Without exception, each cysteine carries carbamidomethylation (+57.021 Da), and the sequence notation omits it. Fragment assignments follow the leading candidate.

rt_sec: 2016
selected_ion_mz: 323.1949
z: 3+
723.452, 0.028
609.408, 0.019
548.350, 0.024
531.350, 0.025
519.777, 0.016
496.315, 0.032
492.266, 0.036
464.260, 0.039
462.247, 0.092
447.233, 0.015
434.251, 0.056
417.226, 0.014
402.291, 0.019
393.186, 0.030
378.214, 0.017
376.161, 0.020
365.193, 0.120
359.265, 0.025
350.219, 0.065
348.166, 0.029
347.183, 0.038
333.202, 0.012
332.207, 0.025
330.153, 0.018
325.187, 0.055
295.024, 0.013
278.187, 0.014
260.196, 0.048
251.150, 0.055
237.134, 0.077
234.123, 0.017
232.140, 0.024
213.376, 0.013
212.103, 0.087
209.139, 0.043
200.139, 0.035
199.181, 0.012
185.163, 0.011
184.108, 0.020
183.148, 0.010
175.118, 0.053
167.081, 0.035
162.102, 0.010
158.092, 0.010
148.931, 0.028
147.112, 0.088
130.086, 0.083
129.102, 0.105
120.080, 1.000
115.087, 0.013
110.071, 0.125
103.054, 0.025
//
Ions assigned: 147.11 y1, 260.20 y2, 359.27 y3, 609.41 y5, 723.45 y6, 129.10 y1-H2O, 130.09 y1-NH3, 184.11 int(PN-CO), 209.14 int(HV-CO), 212.10 int(PN), 237.13 int(HV), 251.15 int(LH), 325.19 int(PNL), 350.22 int(LHV), 365.19 int(NLH), 462.25 int(PNLH), 464.26 int(NLHV), 110.07 immonium H, 120.08 immonium F
Top candidate: FPNLHVLK
Certainty: 99%
Modifications: none; Molecular formula: C47H74N12O10; Theoretical neutral mass: 966.5651 Da; Intensity explained: 74%; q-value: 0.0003; Species: Saccharomyces cerevisiae; Measured neutral mass: 966.563 Da; Residues the ladder does not order: F1-P2, L4-H5

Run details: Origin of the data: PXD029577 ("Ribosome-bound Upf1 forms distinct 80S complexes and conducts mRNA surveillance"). Derived from Saccharomyces cerevisiae. Experimental condition: method: Orbitrap Fusion Lumos, C-terminal FLAG tag dataset. The proteins had been digested by trypsin.